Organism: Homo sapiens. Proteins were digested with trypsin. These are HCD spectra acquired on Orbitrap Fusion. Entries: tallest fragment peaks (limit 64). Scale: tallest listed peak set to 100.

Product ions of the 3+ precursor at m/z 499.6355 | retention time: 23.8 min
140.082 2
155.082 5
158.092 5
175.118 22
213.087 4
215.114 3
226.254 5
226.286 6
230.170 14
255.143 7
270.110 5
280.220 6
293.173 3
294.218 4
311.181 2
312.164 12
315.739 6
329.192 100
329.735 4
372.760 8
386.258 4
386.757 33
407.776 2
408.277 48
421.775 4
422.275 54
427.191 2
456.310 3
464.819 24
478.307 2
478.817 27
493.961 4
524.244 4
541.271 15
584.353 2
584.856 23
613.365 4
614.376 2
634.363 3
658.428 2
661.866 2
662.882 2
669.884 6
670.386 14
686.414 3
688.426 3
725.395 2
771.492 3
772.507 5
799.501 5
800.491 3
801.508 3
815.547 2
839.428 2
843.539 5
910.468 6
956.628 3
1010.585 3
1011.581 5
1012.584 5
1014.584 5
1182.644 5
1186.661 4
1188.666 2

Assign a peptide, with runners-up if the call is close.
1. [+229.1629]-K[+229.1629]ANAIPDGPR (confident)

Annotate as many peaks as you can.
175.118 y1, 329.192 y3, 541.271 y5, 725.395 y7, 839.428 y8, 910.468 y9, 294.218 b1++, 329.735 b2++, 772.507 b3, 386.757 b3++, 843.539 b4, 422.275 b4++, 956.628 b5, 478.817 b5++, 584.856 b7++, 613.365 b8++, 158.092 y1-NH3, 255.143 y2-NH3, 311.181 y3-H2O, 312.164 y3-NH3, 427.191 y4-NH3, 524.244 y5-NH3, 815.547 a4, 493.961 p-NH3+++, 155.082 internal-GP, 213.087 internal-PD, 270.110 internal-PDG, 230.170 whole tag

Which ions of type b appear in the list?
b1, b2, b3, b4, b5, b7 and b8.

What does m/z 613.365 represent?
At m/z 613.365 the ion is b8++, which denotes the first 8 residues (KANAIPDG), charge 2+.

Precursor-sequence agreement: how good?
The deviation from the calculated m/z of 499.6365 is -2.0 ppm.

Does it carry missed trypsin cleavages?
1 missed: after K1.